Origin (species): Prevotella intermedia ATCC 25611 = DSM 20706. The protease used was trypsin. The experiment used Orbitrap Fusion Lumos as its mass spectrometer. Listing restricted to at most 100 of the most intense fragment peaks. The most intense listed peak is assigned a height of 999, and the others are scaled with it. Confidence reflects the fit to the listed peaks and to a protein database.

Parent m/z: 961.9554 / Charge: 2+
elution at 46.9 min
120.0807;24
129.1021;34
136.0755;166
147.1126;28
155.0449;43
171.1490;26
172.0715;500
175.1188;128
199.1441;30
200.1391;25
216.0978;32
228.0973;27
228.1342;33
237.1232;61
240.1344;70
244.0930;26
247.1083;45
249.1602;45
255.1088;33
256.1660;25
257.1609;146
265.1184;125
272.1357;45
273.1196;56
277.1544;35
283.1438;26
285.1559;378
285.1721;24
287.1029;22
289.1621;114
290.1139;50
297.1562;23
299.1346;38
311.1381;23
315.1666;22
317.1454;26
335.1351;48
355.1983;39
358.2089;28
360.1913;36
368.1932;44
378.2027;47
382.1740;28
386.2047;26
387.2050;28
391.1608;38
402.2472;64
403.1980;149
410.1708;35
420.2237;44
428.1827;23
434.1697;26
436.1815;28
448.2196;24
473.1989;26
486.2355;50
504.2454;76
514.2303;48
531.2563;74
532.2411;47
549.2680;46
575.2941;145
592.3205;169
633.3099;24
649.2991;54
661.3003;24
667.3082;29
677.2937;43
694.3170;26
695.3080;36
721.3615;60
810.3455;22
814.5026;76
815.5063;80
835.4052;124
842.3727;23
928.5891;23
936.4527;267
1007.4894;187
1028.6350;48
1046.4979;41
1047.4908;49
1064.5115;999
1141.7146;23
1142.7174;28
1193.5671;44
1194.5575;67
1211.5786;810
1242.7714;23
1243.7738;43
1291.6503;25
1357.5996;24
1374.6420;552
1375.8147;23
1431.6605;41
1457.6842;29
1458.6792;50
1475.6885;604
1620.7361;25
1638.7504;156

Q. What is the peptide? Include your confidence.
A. GNLYTYFGATNEW(kyn)INR (0.90)

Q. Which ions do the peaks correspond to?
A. {"y1+": 175.1188, "y2+": 289.1621, "y3+": 402.2472, "y4+": 592.3205, "y5+": 721.3615, "y6+": 835.4052, "y7+": 936.4527, "y8+": 1007.4894, "y8++": 504.2454, "y9+": 1064.5115, "y10+": 1211.5786, "y11+": 1374.6420, "y12+": 1475.6885, "y13+": 1638.7504, "b2+": 172.0715, "b3+": 285.1559, "b4+": 448.2196, "b5+": 549.2680, "y2-NH3+": 272.1357, "y4-NH3+": 575.2941, "y9-H2O+": 1046.4979, "y9-NH3+": 1047.4908, "y10-H2O+": 1193.5671, "y10-NH3+": 1194.5575, "y12-H2O+": 1457.6842, "y13-H2O+": 1620.7361, "b2-NH3+": 155.0449, "b5-H2O+": 531.2563, "b5-NH3+": 532.2411, "b6-H2O+": 694.3170, "b6-NH3+": 695.3080, "b7-NH3+": 842.3727, "a3+": 257.1609, "a4+": 420.2237, "int. NL-CO": 200.1391, "int. TN": 216.0978, "int. NL": 228.1342, "int. YT-CO": 237.1232, "int. NE": 244.0930, "int. YT-H2O": 247.1083, "int. LY-CO": 249.1602, "int. YT": 265.1184, "int. LY": 277.1544, "int. YF-CO": 283.1438, "int. YF": 311.1381, "int. LYT-H2O": 360.1913, "int. LYT": 378.2027, "int. YTY-H2O": 410.1708, "int. YTY": 428.1827, "int. NEW(kyn)": 434.1697, "immonium F": 120.0807, "immonium Y": 136.0755, "y12-H2O+ iso1": 1458.6792}

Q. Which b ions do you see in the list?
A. b2, b3, b4 and b5.